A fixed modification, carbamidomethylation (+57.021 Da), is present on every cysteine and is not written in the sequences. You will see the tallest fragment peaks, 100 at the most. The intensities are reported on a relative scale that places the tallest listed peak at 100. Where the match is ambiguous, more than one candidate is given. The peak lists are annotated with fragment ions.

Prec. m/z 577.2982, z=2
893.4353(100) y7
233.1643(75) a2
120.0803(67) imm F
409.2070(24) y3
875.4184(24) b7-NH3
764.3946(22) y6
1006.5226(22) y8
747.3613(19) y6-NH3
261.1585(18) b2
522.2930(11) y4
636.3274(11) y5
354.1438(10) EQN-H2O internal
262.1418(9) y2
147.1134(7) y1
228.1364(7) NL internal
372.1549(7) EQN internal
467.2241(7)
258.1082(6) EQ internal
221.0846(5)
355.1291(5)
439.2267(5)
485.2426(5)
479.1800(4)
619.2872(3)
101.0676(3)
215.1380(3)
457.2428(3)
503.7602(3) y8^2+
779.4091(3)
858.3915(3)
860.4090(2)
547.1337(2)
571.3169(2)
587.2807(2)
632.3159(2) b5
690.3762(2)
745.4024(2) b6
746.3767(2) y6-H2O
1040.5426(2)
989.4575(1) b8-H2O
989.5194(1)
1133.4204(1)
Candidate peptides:
1. FLEQNLFDK | 99%
Mods: none; Calculated monoisotopic mass: 1152.5815 Da; Precursor error: +0.3 ppm; Backbone bonds with an ion: 8 of 8; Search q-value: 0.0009; Organism: Cicer arietinum; Residues whose order the peaks leave open: none

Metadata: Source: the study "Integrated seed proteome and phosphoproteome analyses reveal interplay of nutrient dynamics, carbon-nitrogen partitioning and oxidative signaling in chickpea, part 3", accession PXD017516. Biological source: Cicer arietinum. Proteins were proteolysed with trypsin. The measurements were made on TripleTOF 6600.